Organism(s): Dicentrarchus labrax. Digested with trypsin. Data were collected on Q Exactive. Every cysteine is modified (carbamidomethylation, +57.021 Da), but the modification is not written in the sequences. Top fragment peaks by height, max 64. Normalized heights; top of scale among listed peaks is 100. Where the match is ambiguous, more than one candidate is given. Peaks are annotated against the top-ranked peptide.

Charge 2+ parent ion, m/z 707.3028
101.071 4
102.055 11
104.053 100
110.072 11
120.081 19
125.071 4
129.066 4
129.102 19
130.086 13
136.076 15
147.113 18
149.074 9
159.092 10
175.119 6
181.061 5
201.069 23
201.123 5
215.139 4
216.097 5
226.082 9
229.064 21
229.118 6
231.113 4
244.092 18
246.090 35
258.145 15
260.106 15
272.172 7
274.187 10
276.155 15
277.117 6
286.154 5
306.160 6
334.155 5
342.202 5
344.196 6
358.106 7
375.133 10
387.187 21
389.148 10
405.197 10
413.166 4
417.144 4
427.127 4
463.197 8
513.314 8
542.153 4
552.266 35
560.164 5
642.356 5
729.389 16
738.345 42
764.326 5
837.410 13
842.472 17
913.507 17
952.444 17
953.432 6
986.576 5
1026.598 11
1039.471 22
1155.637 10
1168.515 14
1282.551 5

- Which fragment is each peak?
  102.055 E immonium
104.053 M immonium
120.081 F immonium
129.102 y1-H2O
130.086 y1-NH3
147.113 y1
159.092 W immonium
216.097 internal NE-CO
226.082 internal NE-H2O
229.064 b2-NH3
244.092 internal NE
246.090 b2
258.145 y2-H2O
276.155 y2
277.117 internal FE
286.154 internal VW
306.160 internal WF-CO
334.155 internal WF
358.106 b3-NH3
375.133 b3
387.187 y3-H2O
405.197 y3
463.197 internal WFE
552.266 y4
560.164 b5-NH3
738.345 y5
837.410 y6
952.444 y7
1039.471 y8
1168.515 y9
1282.551 y10

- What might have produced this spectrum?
  MNESDVWFEEK
Assignment confidence: very strong
Other candidates: none close